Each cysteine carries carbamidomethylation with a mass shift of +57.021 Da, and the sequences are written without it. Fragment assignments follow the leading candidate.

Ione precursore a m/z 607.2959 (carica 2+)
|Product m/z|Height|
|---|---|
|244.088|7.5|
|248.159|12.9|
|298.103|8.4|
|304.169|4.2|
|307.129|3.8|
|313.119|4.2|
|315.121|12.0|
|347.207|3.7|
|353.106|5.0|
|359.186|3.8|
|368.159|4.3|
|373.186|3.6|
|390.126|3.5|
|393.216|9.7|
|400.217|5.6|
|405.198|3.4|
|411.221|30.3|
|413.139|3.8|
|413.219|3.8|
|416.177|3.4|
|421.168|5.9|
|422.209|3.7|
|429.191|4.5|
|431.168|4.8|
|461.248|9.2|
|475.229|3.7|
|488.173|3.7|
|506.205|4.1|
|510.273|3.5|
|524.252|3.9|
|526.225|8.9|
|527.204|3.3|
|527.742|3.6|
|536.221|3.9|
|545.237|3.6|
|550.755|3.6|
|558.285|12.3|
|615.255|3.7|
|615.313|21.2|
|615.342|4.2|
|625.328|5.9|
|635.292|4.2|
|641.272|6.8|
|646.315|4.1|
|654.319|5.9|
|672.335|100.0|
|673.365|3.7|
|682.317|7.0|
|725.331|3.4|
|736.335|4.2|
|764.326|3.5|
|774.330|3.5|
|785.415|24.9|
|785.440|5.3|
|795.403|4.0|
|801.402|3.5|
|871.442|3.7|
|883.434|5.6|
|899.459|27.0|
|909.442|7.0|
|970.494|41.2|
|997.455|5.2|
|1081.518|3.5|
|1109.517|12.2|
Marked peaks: 248.159 [y2+ +TK], 411.221 [y3+ +Y], 558.285 [y4+ +F], 615.313 [y5+ +G], 672.335 [y6+ +G], 785.415 [y7+ +I], 393.216 [y7++], 899.459 [y8+ +N], 970.494 [y9+ +A], 244.088 [b2+ +NE], 654.319 [y6-H2O+], 1081.518 [y10-H2O+], 298.103 [b3-NH3+], 524.252 [b5-H2O+], 368.159 [internal-GFY]
Peptide call: NEANIGGFYTK
Certainty: near certain, 99%
Formula: C54H80N14O18; Share of listed intensity explained: 57%; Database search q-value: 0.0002; Protein: LOW QUALITY PROTEIN: apolipoprotein Bb, tandem duplicate 1 (apobb.1, A0A6P6RLQ1); Location: 3223-3233; Observed mass: 1212.577 Da; Residues the ladder does not order: N1-E2, T10-K11

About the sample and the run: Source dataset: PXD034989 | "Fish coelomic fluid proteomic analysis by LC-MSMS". The enzyme used for digestion was trypsin. Note that the instrument was timsTOF Pro.